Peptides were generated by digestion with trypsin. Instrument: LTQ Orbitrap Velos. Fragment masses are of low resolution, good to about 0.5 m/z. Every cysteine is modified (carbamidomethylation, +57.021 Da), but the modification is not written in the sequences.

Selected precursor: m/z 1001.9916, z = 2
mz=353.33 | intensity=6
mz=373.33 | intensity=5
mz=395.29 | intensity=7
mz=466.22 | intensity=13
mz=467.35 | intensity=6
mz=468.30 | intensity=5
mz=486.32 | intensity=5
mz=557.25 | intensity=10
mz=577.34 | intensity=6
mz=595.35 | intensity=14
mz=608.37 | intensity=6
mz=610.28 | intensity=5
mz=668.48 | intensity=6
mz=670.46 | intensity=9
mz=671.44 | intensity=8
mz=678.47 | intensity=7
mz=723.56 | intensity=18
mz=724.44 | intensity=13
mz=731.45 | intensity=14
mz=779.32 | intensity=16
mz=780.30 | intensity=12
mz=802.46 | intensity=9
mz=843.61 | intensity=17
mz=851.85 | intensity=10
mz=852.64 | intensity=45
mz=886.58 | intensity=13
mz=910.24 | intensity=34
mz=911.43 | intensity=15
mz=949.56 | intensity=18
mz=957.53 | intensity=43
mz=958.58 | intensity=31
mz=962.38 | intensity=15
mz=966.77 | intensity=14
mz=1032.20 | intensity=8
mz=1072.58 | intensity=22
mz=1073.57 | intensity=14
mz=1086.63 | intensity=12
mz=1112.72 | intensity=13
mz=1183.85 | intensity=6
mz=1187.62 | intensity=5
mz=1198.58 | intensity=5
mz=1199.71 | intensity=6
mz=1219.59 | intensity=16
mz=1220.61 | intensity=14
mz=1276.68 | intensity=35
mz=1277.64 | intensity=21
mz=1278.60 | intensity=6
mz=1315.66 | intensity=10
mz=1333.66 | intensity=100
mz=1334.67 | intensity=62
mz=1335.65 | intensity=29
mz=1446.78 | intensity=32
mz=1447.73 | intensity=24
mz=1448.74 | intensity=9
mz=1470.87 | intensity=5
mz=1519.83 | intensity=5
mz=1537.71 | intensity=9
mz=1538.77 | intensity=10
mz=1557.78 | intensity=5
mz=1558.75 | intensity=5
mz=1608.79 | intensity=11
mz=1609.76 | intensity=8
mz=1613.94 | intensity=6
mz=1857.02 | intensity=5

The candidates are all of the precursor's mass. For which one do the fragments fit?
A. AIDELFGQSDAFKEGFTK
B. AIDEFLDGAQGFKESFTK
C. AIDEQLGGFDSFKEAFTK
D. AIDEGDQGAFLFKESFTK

Choice C (AIDEQLGGFDSFKEAFTK). b and y ions matched to peaks: 7 for A, 8 for B, 19 for C and 8 for D.

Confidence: 0.99
Assignments:
mz,ion
395.29,y3
466.22,y4
467.35,y4 iso1
557.25,b5
577.34,y5-H2O
595.35,y5
610.28,y10^2
670.46,b6
723.56,y6
843.61,y15-H2O^2
852.64,y15^2
910.24,y16^2
957.53,y8
958.58,y8 iso1
966.77,y17^2
1072.58,y9
1073.57,y9 iso1
1219.59,y10
1220.61,y10 iso1
1276.68,y11
1277.64,y11 iso1
1315.66,y12-H2O
1333.66,y12
1334.67,y12 iso1
1446.78,y13
1447.73,y13 iso1
1519.83,b14-H2O
1537.71,b14
1538.77,b14 iso1
1557.78,y14-NH3
1558.75,y14-NH3 iso1
1608.79,b15
1609.76,b15 iso1
1857.02,b17